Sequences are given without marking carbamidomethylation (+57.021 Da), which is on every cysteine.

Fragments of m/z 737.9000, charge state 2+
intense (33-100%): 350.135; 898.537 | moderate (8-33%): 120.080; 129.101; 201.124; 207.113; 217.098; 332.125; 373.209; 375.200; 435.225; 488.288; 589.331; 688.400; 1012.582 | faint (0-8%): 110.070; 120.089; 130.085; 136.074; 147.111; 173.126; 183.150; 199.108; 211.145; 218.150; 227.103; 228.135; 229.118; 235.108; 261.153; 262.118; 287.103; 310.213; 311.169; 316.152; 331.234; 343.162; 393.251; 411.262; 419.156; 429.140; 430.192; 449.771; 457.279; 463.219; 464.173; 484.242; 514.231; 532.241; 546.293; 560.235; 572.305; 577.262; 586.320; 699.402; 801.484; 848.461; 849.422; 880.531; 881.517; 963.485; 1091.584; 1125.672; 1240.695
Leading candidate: FSDLNPLVTLGGNK 99%
Share of listed intensity explained: 80%
Species: Homo sapiens
Order not shown by the fragments: F1-S2
Fragment ions:
* 147.111 = y1
* 261.153 = y2
* 375.200 = y4
* 488.288 = y5
* 589.331 = y6
* 688.400 = y7
* 801.484 = y8
* 898.537 = y9
* 449.771 = y9^2
* 1012.582 = y10
* 1125.672 = y11
* 1240.695 = y12
* 235.108 = b2
* 350.135 = b3
* 463.219 = b4
* 577.262 = b5
* 129.101 = y1-H2O
* 130.085 = y1-NH3
* 572.305 = y6-NH3
* 880.531 = y9-H2O
* 881.517 = y9-NH3
* 217.098 = b2-H2O
* 332.125 = b3-H2O
* 560.235 = b5-NH3
* 207.113 = a2
* 435.225 = a4
* 183.150 = internal PL-CO
* 201.124 = internal VT
* 211.145 = internal PL
* 228.135 = internal LN
* 229.118 = internal DL
* 310.213 = internal PLV
* 316.152 = internal SDL
* 343.162 = internal DLN
* 411.262 = internal PLVT
* 430.192 = internal SDLN
* 120.080 = imm(F)

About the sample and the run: This sample is of Homo sapiens origin. The fragmentation method was HCD.